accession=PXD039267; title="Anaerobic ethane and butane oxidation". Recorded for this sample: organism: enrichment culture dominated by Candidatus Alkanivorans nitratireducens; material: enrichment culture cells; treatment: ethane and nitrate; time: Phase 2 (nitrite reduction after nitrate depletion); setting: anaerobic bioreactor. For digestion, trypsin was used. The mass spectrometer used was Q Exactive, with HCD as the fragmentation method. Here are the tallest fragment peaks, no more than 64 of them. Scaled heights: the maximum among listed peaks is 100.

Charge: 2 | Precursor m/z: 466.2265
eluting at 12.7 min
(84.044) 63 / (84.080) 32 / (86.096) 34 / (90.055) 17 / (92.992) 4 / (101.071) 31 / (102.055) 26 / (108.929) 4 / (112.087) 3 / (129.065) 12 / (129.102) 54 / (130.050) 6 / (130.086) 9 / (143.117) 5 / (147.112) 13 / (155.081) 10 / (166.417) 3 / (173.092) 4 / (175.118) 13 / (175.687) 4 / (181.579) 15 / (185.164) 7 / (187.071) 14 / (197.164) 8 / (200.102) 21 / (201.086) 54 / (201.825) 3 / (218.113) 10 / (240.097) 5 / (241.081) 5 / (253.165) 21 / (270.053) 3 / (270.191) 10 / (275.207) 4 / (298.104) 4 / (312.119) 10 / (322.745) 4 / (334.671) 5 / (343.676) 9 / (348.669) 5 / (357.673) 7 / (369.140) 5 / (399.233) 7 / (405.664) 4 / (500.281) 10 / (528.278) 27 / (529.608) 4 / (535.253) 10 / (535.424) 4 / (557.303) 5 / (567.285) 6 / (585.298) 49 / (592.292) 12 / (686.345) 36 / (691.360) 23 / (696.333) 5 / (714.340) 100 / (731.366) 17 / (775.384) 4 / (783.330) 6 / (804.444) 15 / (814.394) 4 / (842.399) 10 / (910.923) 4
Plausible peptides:
1. IREEGEQA [99%]
Precursor mass error: -2.4 ppm | Bonds covered: 6 of 7 | Observed mass: 930.438 Da | Termini: one end was not made by the enzyme | Residues whose order the peaks leave open: I1-R2
Annotation:
ion	m/z
y_1	90.055
y_2	218.113
b_2	270.191
b_3	399.233
b_4	528.278
b_5	585.298
b_6	714.340
b_6 2+	357.673
b_7	842.399
y_2-H2O	200.102
y_2-NH3	201.086
b_2-NH3	253.165
b_5-H2O	567.285
b_6-H2O	696.333
b_6-H2O 2+	348.669
a_4	500.281
a_5	557.303
a_6	686.345
E-H2O immonium	84.044
L/I immonium	86.096
Q immonium	101.071
E immonium	102.055
R-NH3 immonium	112.087